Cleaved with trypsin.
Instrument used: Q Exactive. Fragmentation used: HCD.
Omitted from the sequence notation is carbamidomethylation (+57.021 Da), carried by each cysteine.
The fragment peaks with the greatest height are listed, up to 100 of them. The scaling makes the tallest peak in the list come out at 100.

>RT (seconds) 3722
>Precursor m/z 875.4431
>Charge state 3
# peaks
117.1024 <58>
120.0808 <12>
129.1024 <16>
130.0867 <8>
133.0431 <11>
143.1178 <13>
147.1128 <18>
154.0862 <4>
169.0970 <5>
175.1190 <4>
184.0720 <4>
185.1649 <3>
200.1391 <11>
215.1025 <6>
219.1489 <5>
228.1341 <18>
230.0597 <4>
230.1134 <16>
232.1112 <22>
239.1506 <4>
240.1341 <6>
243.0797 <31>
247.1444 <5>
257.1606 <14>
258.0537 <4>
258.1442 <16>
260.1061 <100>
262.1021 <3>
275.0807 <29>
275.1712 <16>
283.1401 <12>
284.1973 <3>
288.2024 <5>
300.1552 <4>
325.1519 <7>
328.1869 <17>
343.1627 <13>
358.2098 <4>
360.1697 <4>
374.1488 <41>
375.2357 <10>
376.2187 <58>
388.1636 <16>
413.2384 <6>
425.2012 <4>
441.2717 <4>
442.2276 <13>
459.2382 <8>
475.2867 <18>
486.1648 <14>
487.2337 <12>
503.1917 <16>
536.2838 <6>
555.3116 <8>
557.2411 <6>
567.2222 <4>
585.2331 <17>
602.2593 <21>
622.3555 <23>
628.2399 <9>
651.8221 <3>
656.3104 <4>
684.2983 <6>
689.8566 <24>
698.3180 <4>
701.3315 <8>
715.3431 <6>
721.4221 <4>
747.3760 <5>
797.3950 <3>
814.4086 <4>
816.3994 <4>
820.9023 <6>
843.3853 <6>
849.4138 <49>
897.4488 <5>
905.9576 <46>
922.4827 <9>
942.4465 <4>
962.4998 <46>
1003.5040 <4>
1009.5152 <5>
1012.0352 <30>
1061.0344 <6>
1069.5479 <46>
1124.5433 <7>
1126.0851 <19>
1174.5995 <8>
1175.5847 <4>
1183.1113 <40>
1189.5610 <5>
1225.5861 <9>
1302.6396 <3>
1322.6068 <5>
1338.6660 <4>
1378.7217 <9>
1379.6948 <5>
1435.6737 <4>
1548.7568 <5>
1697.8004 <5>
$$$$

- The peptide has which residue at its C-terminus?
  It is lysine (K).

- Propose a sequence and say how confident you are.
  VCNLDVILGFDGSRDQNVFVTQK
Estimated confidence: very strong

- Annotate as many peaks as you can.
  147.1128 y1, 275.1712 y2, 376.2187 y3, 475.2867 y4, 622.3555 y5, 721.4221 y6, 689.8566 y12²⁺, 747.3760 y13²⁺, 820.9023 y14²⁺, 849.4138 y15²⁺, 905.9576 y16²⁺, 962.4998 y17²⁺, 1012.0352 y18²⁺, 1069.5479 y19²⁺, 1126.0851 y20²⁺, 1183.1113 y21²⁺, 260.1061 b2, 374.1488 b3, 487.2337 b4, 602.2593 b5, 701.3315 b6, 814.4086 b7, 1175.5847 b21²⁺, 129.1024 y1-H2O, 130.0867 y1-NH3, 257.1606 y2-H2O, 258.1442 y2-NH3, 358.2098 y3-H2O, 897.4488 y16-NH3²⁺, 1061.0344 y19-NH3²⁺, 1174.5995 y21-NH3²⁺, 585.2331 b5-NH3, 684.2983 b6-NH3, 232.1112 a2, 459.2382 a4, 200.1391 internal-NL-CO, 215.1025 internal-DV, 219.1489 internal-VF-CO, 228.1341 internal-NL, 230.1134 internal-TQ, 247.1444 internal-VF, 275.0807 internal-CN, 284.1973 internal-ILG, 328.1869 internal-LDV, 343.1627 internal-NLD, 388.1636 internal-CNL, 441.2717 internal-LDVI, 442.2276 internal-NLDV, 503.1917 internal-CNLD, 120.0808 imm(F), 133.0431 imm(C(cam))

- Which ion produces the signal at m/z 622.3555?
  You are looking at y5 at m/z 622.3555, which corresponds to the last 5 residues (FVTQK), charge 1+.

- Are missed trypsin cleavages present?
  The missed-cleavage count is 1, with no cut after R14.

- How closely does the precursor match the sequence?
  Calculated m/z 875.4428 implies an error of +0.4 ppm.

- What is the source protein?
  Collagen type VI alpha 3 chain (COL6A3, A0ABI7X184), residues 1628 to 1650.